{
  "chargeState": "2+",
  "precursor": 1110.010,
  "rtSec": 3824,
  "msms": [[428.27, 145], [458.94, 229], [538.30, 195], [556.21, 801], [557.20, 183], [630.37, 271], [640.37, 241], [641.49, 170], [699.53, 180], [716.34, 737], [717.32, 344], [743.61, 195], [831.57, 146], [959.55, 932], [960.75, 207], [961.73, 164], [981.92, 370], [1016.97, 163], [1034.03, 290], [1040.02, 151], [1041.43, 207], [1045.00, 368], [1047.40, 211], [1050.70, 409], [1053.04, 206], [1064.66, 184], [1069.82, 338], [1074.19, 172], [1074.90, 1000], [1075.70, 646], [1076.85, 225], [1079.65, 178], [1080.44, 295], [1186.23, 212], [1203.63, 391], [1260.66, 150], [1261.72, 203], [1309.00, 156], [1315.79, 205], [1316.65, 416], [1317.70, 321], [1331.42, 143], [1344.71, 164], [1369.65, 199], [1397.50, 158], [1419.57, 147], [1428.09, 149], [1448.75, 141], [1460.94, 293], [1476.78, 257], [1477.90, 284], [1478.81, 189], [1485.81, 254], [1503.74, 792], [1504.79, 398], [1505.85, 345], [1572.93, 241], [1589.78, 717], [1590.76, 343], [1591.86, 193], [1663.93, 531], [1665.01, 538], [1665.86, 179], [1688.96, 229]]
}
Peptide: AGEC(+57.02)LVLC(+57.02)LEDKDC(+57.02)PPSQK
Certainty: very high, 99%
Other possibilities: none
PTMs: carbamidomethylation on C4, carbamidomethylation on C8 and carbamidomethylation on C14
Share of listed intensity explained: 48%
Backbone bonds with an ion: 11 of 18
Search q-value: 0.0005
Taxon: Gallus gallus
Stretches of unproven order: G2-E3, C4-L5, E10-D11, P15-K19
Interpreted peaks:
y5: 556.21
y5 M+1: 557.20
b6: 630.37
y6: 716.34
y6 M+1: 717.32
y7: 831.57
y8: 959.55
y16²⁺: 981.92
y18²⁺: 1074.90
y10: 1203.63
b11: 1260.66
y11: 1316.65
y11 M+1: 1317.70
y12: 1476.78
y12 M+1: 1477.90
b13-H2O: 1485.81
b13: 1503.74
b13 M+1: 1504.79
y13: 1589.78
y13 M+1: 1590.76
y14: 1688.96

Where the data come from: Sample origin: Gallus gallus. Conditions of this sample: strain: Lohmann Tradition laying hens; material: egg vitelline membrane; time: 28 days storage; treatment: storage at 4 °C. The sample was digested using trypsin. Measured on LTQ Orbitrap Velos. Expect fragment mass errors of up to 0.5 m/z.